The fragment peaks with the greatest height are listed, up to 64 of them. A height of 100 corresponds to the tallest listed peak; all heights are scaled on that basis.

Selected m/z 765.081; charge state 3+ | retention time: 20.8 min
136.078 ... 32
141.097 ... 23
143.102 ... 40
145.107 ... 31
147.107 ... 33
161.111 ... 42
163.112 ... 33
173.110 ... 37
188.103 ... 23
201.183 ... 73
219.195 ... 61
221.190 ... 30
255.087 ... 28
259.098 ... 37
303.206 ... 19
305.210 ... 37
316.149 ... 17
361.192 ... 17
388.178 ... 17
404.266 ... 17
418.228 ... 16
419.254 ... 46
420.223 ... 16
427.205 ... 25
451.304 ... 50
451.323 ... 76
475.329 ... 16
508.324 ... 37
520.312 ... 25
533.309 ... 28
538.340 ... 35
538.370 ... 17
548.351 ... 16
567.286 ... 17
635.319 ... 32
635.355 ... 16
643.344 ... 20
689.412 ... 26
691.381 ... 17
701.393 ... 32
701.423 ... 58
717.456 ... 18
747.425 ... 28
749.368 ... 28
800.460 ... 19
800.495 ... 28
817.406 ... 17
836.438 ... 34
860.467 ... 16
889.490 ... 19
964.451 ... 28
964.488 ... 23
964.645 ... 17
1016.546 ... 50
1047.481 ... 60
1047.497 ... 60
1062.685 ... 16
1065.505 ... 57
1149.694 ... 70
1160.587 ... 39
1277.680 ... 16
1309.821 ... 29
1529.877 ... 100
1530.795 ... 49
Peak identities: 136.078 (imm. Y) | 305.210 (intact tag) | 316.149 (VSE internal) | 419.254 (b1) | 451.323 (y1) | 520.312 (b2) | 538.340 (y2) | 635.319 (b3) | 701.423 (y3) | 749.368 (b4) | 800.495 (y4) | 964.451 (b6) | 1016.546 (y6) | 1047.497 (b7-18) | 1065.505 (b7) | 1160.587 (b8-18) | 1277.680 (b9)
Sequence: (itraq8)-NTDNSQTLVSEVYSK(itraq8) [almost certain, 99%]
Modified residues: an iTRAQ 8-plex tag on the N-terminus and an iTRAQ 8-plex tag on K15; Formula: C84[13C]14H161N25[15N]2O35; Theoretical neutral mass: 2292.2059 Da; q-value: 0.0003; Measured neutral mass: 2292.221 Da

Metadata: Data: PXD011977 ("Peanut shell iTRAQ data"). Derived from Arachis hypogaea. Proteins were digested with trypsin. The instrument used was TripleTOF 5600.